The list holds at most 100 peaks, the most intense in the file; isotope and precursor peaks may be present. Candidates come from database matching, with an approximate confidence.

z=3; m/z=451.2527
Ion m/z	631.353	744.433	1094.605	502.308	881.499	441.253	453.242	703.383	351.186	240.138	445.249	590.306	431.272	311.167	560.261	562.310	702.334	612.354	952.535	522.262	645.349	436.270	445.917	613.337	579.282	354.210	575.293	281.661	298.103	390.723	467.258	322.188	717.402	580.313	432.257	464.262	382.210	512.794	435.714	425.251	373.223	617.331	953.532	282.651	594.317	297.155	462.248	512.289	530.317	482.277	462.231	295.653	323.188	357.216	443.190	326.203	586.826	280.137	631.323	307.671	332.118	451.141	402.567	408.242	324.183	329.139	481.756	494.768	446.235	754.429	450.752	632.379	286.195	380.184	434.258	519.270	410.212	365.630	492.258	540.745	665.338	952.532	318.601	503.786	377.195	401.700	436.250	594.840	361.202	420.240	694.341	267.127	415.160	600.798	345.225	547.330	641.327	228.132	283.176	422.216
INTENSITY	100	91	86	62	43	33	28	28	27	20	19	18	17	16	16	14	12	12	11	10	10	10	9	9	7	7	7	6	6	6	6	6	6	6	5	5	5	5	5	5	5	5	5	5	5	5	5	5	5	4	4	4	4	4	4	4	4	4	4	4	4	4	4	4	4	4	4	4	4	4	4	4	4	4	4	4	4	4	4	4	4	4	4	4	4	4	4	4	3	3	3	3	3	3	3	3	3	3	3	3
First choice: EKAAAHLEAGAKR
How sure: almost certain
PTMs: none
Calculated monoisotopic mass: 1350.7368 Da
Backbone bonds with an ion: 8 of 12
Species: Caulobacter vibrioides
Observed mass: 1350.736 Da
Residues whose order the peaks leave open: E1-K2, G10-R13
What each peak is:
- b(2)-H2O, 240.138
- b(6)-H2O(2+), 295.653
- y(6)-NH3(2+), 307.671
- b(3)-H2O, 311.167
- internal AHL, 322.188
- b(7)(2+), 361.202
- b(4)-H2O, 382.210
- y(4), 431.272
- y(8)(2+), 441.253
- precursor-H2O(3+), 445.249
- b(5)-H2O, 453.242
- y(5), 502.308
- y(10)(2+), 512.289
- y(10)(2+) M+1, 512.794
- b(12)-H2O(2+), 580.313
- b(6)-H2O, 590.306
- y(6)-H2O, 613.337
- y(6), 631.353
- b(7)-H2O, 703.383
- y(7), 744.433
- y(8), 881.499
- y(9), 952.532
- y(11), 1094.605

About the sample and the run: The analysed material came from Caulobacter vibrioides NA1000. Sample conditions: strain: NA1000; medium: PYE. Proteins were subjected to digestion with trypsin. Instrument used: timsTOF Pro.